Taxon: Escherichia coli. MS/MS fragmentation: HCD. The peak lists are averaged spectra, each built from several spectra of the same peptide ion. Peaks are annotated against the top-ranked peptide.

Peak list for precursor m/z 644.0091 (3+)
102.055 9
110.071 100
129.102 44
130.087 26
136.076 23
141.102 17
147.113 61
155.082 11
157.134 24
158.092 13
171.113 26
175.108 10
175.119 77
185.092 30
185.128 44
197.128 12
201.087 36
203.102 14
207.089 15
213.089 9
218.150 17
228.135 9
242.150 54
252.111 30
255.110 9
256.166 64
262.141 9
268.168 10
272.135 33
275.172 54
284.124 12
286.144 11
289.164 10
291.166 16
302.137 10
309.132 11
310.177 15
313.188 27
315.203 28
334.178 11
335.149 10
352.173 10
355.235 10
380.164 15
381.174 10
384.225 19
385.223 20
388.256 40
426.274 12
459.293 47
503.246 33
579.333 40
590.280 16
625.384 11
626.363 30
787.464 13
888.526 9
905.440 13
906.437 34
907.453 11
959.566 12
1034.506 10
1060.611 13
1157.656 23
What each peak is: 147.113 y1, 218.150 y2, 315.203 y3, 787.464 y8, 888.526 y9, 959.566 y10, 1060.611 y11, 1157.656 y12, 579.333 y12^2+, 201.087 b2, 302.137 b3, 129.102 y1-H2O, 130.087 y1-NH3, 284.124 b3-H2O, 102.055 immonium E
Shortlist:
- AETTTTPAPTATTTKAAPAK 0.99
Protein's organism: Escherichia coli | Order taken from the database: A1-E2, T4-A8, T13-A17